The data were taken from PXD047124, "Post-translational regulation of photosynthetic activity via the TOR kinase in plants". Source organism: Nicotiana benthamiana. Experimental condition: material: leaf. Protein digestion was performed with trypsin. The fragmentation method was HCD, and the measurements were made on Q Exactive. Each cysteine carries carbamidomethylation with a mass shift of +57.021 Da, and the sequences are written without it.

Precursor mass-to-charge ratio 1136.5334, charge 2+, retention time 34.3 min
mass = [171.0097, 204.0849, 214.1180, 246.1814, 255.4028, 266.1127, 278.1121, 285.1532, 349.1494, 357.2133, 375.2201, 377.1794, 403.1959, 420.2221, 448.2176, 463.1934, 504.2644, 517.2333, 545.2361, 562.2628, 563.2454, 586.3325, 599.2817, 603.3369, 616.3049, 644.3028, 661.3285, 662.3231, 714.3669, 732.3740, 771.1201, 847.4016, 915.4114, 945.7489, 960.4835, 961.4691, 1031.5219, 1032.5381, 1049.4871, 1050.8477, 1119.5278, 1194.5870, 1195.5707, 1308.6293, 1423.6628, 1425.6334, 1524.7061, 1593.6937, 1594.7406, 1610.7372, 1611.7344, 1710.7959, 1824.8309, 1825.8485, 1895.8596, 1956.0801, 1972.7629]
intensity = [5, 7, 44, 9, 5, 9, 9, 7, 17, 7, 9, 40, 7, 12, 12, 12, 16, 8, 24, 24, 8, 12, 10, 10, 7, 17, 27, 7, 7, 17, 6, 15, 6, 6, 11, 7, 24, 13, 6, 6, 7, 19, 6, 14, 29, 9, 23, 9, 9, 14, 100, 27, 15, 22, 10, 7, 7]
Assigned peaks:
y2+: 246.1814
y3+: 375.2201
y4+: 504.2644
y5+: 603.3369
y6+: 732.3740
y7+: 847.4016
y8+: 960.4835
y9+: 1031.5219
y10+: 1194.5870
y11+: 1308.6293
y12+: 1423.6628
y13+: 1524.7061
y14+: 1611.7344
y15+: 1710.7959
y16+: 1824.8309
y17+: 1895.8596
b2+: 214.1180
b3+: 377.1794
b4+: 448.2176
b5+: 562.2628
b6+: 661.3285
y3-H2O+: 357.2133
y6-H2O+: 714.3669
b5-NH3+: 545.2361
b6-NH3+: 644.3028
a4+: 420.2221
internal NY: 278.1121
internal ANV: 285.1532
internal NYA: 349.1494
internal NYAN: 463.1934
y16+ iso1: 1825.8485
Best candidate: VNYANVSTN[Deamidated]NYALDEVEEVK
Confidence: 0.95
PTMs: deamidation on N9; Elemental formula: C98H150N24O38; Monoisotopic mass: 2271.0543 Da; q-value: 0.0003; Residues whose order the peaks leave open: V1-N2, V19-K20